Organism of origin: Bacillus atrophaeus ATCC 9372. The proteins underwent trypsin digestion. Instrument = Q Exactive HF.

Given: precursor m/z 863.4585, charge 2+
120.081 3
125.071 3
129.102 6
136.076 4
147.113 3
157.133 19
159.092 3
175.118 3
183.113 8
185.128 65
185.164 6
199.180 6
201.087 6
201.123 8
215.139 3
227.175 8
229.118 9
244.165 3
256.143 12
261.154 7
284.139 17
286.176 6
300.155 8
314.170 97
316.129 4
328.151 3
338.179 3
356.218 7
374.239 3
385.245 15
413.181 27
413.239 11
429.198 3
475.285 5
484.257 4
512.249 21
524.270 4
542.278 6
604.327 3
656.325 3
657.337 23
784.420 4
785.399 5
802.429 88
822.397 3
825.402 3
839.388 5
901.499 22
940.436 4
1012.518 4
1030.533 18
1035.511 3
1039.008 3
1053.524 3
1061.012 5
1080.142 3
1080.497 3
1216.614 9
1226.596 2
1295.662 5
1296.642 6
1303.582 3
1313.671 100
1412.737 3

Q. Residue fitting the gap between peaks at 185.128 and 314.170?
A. Difference 129.042, in line with glutamate (E) (residue mass 129.043).

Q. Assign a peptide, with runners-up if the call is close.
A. LAEVPWEVPTETINK (99%)

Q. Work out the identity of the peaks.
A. 129.102 = y1-H2O, 147.113 = y1, 157.133 = a2, 159.092 = Imm-W, 185.128 = b2, 201.087 = internal AE, 201.123 = internal EV-CO, 215.139 = internal TI, 229.118 = internal EV, 256.143 = internal PW-CO, 261.154 = y2, 284.139 = internal PW, 286.176 = a3, 300.155 = internal AEV, 314.170 = b3, 316.129 = internal WE, 328.151 = internal PTE, 374.239 = y3, 385.245 = a4, 413.181 = internal PWE, 413.239 = b4, 429.198 = internal PTET, 475.285 = y4, 512.249 = internal EVPW, 542.278 = internal PTETI, 604.327 = y5, 656.325 = internal PTETIN, 657.337 = y11++, 784.420 = y7-H2O, 785.399 = y7-NH3, 802.429 = y7, 825.402 = b7, 901.499 = y8, 1012.518 = y9-H2O, 1030.533 = y9, 1216.614 = y10, 1295.662 = y11-H2O, 1296.642 = y11-NH3, 1313.671 = y11, 1412.737 = y12

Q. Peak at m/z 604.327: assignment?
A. That peak, m/z 604.327, is y5: the last 5 residues (ETINK), charge 1+.

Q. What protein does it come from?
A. acetyl-CoA C-acetyltransferase (BATR1942_10390, A0ABM5LYN8), residues 72 to 86.